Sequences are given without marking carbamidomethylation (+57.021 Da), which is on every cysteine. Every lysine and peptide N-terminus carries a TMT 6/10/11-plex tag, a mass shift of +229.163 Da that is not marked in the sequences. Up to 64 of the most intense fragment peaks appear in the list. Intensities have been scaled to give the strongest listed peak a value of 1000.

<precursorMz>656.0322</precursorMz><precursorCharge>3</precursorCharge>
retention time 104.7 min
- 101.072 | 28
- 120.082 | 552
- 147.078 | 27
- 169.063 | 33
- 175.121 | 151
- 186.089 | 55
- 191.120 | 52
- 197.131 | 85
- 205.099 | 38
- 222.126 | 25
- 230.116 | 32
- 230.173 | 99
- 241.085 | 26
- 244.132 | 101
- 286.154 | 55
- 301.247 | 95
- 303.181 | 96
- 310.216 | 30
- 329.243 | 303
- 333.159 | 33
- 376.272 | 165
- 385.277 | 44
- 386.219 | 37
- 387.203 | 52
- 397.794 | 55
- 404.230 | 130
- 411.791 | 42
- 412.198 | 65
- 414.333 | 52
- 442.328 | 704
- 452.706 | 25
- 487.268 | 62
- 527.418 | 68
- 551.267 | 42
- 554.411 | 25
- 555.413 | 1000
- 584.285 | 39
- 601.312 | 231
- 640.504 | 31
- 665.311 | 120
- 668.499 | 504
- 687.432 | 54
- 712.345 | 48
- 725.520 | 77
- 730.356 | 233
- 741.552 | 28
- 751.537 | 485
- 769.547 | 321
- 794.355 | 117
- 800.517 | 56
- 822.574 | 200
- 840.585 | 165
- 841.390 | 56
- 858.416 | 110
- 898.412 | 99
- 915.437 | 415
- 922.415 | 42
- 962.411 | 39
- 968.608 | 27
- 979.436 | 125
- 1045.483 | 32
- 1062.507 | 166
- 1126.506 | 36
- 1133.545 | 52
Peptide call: VIILTAFGQENM[Oxidation]TQR
Chance of being right: 99%
Next best: none
Monoisotopic mass: 1965.0556 Da
Precursor mass error: +9.7 ppm
Bond coverage: 14 of 14
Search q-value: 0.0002
Protein match: Stage 0 sporulation protein A homolog (Dhaf_3481, B8FQ38)
Precursor neutral mass: 1965.075 Da
Fragment assignments: 175.121: y1+; 303.181: y2+; 404.230: y3+; 551.267: y4+; 665.311: y5+; 333.159: y5++; 794.355: y6+; 922.415: y7+; 979.436: y8+; 1126.506: y9+; 329.243: b1+; 442.328: b2+; 555.413: b3+; 668.499: b4+; 769.547: b5+; 840.585: b6+; 286.154: y2-NH3+; 386.219: y3-H2O+; 387.203: y3-NH3+; 487.268: y4-CH4SO+; 601.312: y5-CH4SO+; 730.356: y6-CH4SO+; 858.416: y7-CH4SO+; 452.706: y7-H2O++; 915.437: y8-CH4SO+; 962.411: y8-NH3+; 1062.507: y9-CH4SO+; 1133.545: y10-CH4SO+; 751.537: b5-H2O+; 822.574: b6-H2O+; 301.247: a1+; 414.333: a2+; 527.418: a3+; 640.504: a4+; 741.552: a5+; 186.089: internal GQ; 205.099: internal FG; 230.116: internal TQ; 101.072: imm Q; 120.082: imm F; 230.173: whole tag

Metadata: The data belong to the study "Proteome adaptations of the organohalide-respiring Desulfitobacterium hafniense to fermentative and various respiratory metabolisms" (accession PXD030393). Derived from Desulfitobacterium hafniense DCB-2. Recorded for this sample: strain: DCB-2; material: cells; extract: OFF-Gel peptide fraction; fraction: 07. enzyme=trypsin. Fragmentation by HCD; spectra measured on Orbitrap Fusion Lumos.